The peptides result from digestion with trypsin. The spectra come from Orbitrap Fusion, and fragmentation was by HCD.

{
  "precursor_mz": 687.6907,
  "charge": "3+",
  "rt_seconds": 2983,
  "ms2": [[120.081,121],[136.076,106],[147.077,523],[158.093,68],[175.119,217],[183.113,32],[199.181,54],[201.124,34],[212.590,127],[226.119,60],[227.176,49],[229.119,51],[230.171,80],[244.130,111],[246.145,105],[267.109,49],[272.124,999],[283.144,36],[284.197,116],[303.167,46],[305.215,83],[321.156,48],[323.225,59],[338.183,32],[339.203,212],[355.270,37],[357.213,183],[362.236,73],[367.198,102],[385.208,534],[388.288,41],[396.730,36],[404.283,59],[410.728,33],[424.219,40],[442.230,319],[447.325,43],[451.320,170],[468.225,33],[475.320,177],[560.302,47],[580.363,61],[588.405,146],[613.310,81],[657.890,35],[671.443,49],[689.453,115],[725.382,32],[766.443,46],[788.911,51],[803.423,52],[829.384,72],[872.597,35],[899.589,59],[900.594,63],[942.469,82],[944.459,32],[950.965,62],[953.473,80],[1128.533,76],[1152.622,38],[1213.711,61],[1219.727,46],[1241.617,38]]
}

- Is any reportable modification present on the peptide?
  Yes. The peptide carries the following: a TMTpro tag on the N-terminus.

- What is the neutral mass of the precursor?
  Multiplying (m/z − 1.00728) by 3 gives a neutral mass of 2060.050 Da.

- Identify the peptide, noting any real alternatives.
  [+304.2071]-TREELGELSEQFYR - high, 99%

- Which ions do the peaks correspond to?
  imm F 120.081
imm Y 136.076
y1-NH3 158.093
y1 175.119
tag ion 305.215
y2-NH3 321.156
y2 338.183
b4²⁺ 410.728
y3-NH3 468.225
b7²⁺ 560.302
y4 613.310
b11²⁺ 788.911
b4-NH3 803.423
y6 829.384
y7 942.469
y9 1128.533
y10 1241.617

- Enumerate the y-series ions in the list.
  y1, y2, y4, y6, y7, y9 and y10.

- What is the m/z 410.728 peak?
  The m/z 410.728 peak is b4²⁺, meaning the first 4 residues (TREE), charge 2+.

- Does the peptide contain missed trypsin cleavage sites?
  After R2; 1 in total.